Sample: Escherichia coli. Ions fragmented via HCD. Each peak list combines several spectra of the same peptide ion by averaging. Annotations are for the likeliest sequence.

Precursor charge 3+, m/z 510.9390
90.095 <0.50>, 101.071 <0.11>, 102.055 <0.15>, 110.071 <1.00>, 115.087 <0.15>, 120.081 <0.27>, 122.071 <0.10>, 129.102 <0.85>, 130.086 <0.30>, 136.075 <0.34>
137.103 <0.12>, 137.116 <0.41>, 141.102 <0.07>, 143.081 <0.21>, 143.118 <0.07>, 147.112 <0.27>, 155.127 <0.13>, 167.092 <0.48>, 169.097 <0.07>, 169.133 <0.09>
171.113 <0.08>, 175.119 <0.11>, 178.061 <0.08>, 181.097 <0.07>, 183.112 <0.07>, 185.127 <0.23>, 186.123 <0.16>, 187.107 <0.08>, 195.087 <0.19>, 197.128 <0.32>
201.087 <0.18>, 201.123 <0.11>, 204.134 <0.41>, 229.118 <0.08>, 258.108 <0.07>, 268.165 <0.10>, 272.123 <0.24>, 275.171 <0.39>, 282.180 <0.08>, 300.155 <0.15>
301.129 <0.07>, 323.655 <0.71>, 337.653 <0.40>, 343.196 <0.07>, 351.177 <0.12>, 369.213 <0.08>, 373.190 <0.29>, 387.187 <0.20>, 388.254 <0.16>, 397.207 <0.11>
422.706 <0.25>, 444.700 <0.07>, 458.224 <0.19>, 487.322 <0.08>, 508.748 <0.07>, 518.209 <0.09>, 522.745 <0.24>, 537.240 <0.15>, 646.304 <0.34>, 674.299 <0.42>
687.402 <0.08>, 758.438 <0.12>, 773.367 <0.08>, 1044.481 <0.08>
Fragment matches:
- 147.112: y1 +K
- 204.134: y2 +G
- 275.171: y3 +A
- 388.254: y4 +I
- 487.322: y5 +V
- 687.402: y7 +AE
- 758.438: y8 +A
- 351.177: b3 +GVH(cam)
- 537.240: b5 +EG
- 674.299: b6 +H
- 337.653: b6++
- 773.367: b7 +V
- 387.187: b7++
- 422.706: b8++ +A
- 458.224: b9++ +A
- 1044.481: b10 +E
- 522.745: b10++
- 130.086: y1-NH3
- 186.123: y2-H2O
- 187.107: y2-NH3
- 129.102: a2
- 646.304: a6
- 115.087: int(AA-CO)
- 143.081: int(AA)
- 143.118: int(VA-CO)
- 167.092: int(GH-CO)
- 171.113: int(VA)
- 185.127: int(IA)
- 195.087: int(GH)
- 201.087: int(AE)
- 201.123: int(EV-CO)
- 229.118: int(EV)
- 272.123: int(AAE)
- 300.155: int(AEV)
- 518.209: int(H(cam)EGH)
- 102.055: immonium E
- 110.071: immonium H
Ranking:
1) GVH(cam)EGHVAAEVIAGK (0.75)
2) (cam)-GVHEGHVAAEVIAGK (0.25)